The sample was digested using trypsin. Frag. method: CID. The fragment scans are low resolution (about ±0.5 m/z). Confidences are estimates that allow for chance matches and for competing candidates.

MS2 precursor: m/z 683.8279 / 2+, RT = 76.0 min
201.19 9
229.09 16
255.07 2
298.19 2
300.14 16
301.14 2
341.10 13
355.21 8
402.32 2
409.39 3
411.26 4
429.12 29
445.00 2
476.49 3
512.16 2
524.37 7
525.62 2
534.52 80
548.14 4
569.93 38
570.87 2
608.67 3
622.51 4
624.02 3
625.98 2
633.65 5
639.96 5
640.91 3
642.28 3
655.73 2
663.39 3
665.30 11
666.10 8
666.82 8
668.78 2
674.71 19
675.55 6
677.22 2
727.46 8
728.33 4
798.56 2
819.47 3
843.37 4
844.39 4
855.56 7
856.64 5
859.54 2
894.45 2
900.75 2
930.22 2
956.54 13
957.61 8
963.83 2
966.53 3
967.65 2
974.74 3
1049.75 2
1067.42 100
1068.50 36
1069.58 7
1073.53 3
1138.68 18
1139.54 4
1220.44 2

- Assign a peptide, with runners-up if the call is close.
  DLAPFDAIDDFK
Est. probability: 0.98
Other contenders: none

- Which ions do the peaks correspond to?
  201.19 a2, 229.09 b2, 300.14 b3, 409.39 y3, 524.37 y4, 534.52 y9++, 569.93 y10++, 674.71 precursor-H2O++, 843.37 b8, 1067.42 y9, 1068.50 y9 M+1, 1073.53 b10, 1138.68 y10, 1139.54 y10 M+1, 1220.44 b11

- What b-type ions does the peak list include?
  b2, b3, b8, b10 and b11.

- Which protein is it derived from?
  Pyruvate:ferredoxin oxidoreductase (SAMN02745229_01393, A0A1M5XY24, Butyrivibrio fibrisolvens), residues 193 to 204.

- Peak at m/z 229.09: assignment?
  Peak at m/z 229.09, assigned b2: the first 2 residues (DL), charge 1+.

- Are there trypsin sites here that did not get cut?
  None.